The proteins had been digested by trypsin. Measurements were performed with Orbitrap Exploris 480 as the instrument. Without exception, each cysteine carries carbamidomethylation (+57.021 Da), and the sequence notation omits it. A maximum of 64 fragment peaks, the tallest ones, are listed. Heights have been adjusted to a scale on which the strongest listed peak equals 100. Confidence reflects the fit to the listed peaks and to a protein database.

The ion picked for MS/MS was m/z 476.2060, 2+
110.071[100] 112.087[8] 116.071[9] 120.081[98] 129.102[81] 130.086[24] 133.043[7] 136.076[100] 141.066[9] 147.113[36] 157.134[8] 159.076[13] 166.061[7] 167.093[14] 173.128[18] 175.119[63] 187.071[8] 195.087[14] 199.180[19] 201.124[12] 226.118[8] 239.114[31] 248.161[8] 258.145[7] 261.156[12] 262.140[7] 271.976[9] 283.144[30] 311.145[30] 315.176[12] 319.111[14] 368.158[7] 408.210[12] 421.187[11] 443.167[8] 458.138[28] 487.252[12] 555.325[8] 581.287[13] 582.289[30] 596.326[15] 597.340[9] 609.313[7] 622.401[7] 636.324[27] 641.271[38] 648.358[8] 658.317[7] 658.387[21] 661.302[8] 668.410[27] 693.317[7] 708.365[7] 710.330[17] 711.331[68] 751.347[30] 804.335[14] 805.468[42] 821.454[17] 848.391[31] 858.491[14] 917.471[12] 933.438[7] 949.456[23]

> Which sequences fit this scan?
FYGYCNK
Posterior probability: 99%

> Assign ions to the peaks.
imm(F) 120.081
y1-H2O 129.102
y1-NH3 130.086
imm(C(cam)) 133.043
imm(Y) 136.076
y1 147.113
y2 261.156
a2 283.144
b3 368.158
y3 421.187
y5 641.271
y6 804.335

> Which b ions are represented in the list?
b3.

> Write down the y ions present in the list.
y1, y2, y3, y5 and y6.